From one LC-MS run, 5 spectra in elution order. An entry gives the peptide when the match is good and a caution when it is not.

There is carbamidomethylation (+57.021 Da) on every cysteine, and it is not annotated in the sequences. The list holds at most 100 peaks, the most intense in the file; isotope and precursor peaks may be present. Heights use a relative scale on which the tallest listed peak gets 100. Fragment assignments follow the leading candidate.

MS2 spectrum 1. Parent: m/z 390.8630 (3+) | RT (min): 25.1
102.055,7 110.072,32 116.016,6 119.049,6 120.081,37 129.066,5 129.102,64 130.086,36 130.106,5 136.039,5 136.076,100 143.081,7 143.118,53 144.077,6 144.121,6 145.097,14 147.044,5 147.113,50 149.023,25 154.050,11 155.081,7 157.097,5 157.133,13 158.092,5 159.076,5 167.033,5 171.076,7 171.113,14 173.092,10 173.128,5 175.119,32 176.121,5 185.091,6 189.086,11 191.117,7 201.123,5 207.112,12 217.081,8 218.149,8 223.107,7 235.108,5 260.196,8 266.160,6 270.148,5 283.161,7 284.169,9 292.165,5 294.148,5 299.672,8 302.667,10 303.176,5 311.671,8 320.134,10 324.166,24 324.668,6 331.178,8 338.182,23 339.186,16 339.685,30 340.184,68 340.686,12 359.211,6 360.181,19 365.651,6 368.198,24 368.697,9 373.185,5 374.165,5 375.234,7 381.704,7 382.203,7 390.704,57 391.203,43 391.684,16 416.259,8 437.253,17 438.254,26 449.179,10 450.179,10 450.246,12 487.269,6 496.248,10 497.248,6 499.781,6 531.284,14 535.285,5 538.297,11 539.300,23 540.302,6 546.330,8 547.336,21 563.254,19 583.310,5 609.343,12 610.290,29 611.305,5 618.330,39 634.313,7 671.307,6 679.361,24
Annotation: nothing assigned
Peptide call: no peptide assigned
Neutral mass: 1169.567 Da

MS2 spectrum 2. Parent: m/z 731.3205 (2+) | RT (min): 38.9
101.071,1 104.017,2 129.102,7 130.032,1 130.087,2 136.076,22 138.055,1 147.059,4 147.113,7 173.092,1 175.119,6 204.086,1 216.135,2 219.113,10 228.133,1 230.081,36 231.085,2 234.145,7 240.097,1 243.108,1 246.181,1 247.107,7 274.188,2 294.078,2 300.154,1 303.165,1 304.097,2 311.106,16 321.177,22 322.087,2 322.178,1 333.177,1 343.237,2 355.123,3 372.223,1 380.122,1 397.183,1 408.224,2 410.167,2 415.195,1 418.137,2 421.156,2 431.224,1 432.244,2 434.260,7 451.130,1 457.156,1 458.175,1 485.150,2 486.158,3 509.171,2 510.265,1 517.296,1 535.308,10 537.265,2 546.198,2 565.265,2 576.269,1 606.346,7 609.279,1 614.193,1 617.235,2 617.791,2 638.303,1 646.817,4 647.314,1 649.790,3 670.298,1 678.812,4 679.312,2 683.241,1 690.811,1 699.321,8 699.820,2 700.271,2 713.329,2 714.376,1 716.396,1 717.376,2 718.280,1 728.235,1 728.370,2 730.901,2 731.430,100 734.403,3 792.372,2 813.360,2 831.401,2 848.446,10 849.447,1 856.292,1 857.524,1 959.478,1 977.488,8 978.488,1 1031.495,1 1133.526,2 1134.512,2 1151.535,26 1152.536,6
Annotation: nothing assigned
Peptide call: unidentified
Neutral mass: 1460.626 Da

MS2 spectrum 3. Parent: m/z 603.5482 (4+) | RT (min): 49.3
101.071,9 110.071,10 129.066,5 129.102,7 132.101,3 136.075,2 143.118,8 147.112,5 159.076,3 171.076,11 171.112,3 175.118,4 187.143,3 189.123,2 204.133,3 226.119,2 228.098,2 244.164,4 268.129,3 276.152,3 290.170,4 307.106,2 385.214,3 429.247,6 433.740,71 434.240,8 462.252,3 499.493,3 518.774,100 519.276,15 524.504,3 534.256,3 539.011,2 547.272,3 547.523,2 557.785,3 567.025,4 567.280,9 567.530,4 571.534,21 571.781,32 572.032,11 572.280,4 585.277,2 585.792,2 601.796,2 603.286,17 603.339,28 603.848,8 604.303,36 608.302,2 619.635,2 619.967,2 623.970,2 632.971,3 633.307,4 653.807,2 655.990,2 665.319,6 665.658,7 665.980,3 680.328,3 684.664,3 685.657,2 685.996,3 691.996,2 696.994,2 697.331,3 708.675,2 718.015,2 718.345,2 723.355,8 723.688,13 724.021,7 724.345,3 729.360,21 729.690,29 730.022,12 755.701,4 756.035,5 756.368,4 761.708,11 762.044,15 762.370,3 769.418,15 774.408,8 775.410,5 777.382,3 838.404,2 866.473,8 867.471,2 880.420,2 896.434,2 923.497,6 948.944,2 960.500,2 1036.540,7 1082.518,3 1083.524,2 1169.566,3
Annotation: nothing assigned
Peptide call: unassigned
Neutral mass: 2410.164 Da

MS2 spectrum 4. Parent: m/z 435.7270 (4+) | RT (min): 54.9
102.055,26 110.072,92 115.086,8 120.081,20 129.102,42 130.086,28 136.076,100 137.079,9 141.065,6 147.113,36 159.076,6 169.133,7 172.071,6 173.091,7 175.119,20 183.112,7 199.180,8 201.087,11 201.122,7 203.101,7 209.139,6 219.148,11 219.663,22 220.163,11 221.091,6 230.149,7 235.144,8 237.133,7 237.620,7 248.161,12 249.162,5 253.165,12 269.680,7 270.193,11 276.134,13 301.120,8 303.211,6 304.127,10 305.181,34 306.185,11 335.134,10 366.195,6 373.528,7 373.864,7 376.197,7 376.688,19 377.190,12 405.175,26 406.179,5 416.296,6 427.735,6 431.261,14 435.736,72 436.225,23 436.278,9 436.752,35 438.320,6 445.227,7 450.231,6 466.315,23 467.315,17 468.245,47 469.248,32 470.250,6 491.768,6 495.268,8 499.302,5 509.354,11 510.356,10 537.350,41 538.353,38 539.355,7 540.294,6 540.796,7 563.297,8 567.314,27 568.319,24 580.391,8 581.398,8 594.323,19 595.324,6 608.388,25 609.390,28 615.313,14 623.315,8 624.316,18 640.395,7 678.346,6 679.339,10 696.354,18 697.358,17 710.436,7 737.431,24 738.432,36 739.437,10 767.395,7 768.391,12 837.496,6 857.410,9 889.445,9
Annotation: nothing assigned
Peptide call: not identified
Neutral mass: 1738.879 Da
Part of the spectrum fits: LRPVAAEVYGTK [z=3] - y_1 147.113, y_2 248.161, b_2 270.193, y_3 305.181, b_4 466.315, y_4 468.245, b_5 537.350, y_5 567.314, b_6 608.388, y_6 696.354, b_7 737.431, y_7 767.395

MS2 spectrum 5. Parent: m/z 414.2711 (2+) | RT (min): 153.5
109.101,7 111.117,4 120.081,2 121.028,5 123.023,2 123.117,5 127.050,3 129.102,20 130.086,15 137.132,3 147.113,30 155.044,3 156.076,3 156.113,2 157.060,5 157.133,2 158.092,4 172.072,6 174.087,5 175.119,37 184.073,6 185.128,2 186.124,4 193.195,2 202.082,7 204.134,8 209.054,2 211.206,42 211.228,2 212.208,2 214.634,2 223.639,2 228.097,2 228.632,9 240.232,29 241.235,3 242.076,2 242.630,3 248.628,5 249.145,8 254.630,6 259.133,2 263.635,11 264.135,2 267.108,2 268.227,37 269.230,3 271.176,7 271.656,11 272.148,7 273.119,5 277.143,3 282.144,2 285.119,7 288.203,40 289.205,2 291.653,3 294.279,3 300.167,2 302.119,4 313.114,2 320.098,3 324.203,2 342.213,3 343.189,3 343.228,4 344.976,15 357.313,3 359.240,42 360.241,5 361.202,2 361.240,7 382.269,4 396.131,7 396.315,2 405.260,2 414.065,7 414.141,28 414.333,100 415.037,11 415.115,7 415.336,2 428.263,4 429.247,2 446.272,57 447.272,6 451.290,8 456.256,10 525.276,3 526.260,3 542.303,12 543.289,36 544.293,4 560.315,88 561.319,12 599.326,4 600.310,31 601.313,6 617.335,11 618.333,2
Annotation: nothing assigned
Peptide call: none found
Neutral mass: 826.528 Da

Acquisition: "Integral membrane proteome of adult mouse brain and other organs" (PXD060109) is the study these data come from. Sample origin: Mus musculus. Sample conditions: genotype: wild type; material: lung; extract: integral membrane fraction (carbonate-extracted); time: adult. Protease for the digest: trypsin.